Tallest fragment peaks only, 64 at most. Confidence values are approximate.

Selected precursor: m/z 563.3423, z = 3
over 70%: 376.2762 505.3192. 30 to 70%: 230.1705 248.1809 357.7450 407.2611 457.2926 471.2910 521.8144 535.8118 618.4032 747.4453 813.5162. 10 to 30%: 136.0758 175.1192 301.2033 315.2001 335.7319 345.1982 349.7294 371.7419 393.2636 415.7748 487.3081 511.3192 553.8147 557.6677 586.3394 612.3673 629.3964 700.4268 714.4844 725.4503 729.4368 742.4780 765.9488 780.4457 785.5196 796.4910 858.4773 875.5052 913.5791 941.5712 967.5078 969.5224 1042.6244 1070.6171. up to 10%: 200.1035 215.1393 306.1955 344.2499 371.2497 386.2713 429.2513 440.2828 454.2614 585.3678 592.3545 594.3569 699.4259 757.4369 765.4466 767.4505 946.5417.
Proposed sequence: [+229.1629]-RAATLAQELEK[+229.1629] (confident, 99%)
PTMs: a TMT 6/10/11-plex tag on the N-terminus and a TMT 6/10/11-plex tag on K11
Precursor mass error: +1.0 ppm
Matched intensity: 67%
Bonds covered: 8 of 10
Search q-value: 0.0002
Protein match: Structural maintenance of chromosomes protein 1A (SMC1A, Q14683)
Residues: 385-395
Neutral mass: 1687.005 Da
Order not shown by the fragments: A2-T4
Peak annotations: {"376.28": "y1", "505.32": "y2", "618.40": "y3", "747.45": "y4", "875.51": "y5", "946.54": "y6", "386.27": "b1", "629.40": "b4", "315.20": "b4++", "742.48": "b5", "371.74": "b5++", "813.52": "b6", "407.26": "b6++", "941.57": "b7", "471.29": "b7++", "1070.62": "b8", "535.81": "b8++", "592.35": "b9++", "487.31": "y2-H2O", "729.44": "y4-H2O", "858.48": "y5-NH3", "429.25": "y5-H2O++", "440.28": "b2-NH3", "511.32": "b3-NH3", "612.37": "b4-NH3", "306.20": "b4-H2O++", "725.45": "b5-NH3", "796.49": "b6-NH3", "714.48": "a5", "785.52": "a6", "913.58": "a7", "1042.62": "a8", "557.67": "precursor-NH3+++", "200.10": "int(AQ)", "215.14": "int(TL)", "230.17": "cleaved tag"}

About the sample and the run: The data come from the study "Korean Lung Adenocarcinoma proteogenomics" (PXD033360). The sample material stems from Homo sapiens. Experimental condition: material: lung tissue; clinical group: never-smoker lung adenocarcinoma without EGFR or ALK alteration; extract: tryptic peptides, high-pH reversed-phase fraction, global proteome; fraction: 16. Proteolysis: trypsin. Fragment spectra were generated by HCD and measured on Q Exactive.